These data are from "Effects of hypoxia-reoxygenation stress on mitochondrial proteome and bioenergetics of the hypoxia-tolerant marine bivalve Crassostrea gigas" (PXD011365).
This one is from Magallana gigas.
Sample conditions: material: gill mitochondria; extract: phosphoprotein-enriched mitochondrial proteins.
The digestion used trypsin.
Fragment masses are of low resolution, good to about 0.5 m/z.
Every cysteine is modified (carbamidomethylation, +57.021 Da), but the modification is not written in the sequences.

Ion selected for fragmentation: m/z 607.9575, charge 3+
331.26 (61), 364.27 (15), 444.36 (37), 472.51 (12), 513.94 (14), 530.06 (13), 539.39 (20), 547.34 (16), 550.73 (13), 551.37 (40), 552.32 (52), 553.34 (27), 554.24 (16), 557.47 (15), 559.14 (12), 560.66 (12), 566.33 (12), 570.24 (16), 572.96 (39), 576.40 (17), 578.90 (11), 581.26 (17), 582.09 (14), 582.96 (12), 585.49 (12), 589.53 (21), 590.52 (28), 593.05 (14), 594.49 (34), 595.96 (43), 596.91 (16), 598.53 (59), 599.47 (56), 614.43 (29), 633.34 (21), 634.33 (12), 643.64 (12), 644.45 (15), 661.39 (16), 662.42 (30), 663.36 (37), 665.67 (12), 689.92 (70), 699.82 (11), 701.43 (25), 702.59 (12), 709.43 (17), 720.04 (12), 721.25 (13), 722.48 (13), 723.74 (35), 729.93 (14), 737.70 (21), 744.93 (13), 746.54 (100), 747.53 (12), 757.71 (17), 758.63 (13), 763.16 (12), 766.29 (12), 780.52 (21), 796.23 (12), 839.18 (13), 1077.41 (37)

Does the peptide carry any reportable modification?
None.

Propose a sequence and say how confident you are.
* YVTPDGEEEGMGIIPSK (very high)

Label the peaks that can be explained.
y3 = 331.26 | b3 = 364.27 | y4 = 444.36 | b10++ or y5-H2O = 539.39 | y5 = 557.47 | b5 = 576.40 | y6 = 614.43 | b6 = 633.34 | b13++ = 689.92 | y14++ = 729.93 | b14++ = 746.54 | y15++ = 780.52 | b10 = 1077.41

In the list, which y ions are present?
y3, y4, y5, y6, y14 and y15.

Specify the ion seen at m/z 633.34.
Peak at m/z 633.34, assigned b6: the first 6 residues (YVTPDG), charge 1+.

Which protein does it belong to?
Disks large-like protein 1 (A0A8W8IR75), residues 591 to 607 (other genes whose proteins hold it: 3).

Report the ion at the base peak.
For m/z 746.54, the assignment is b14++: the first 14 residues (YVTPDGEEEGMGII), charge 2+.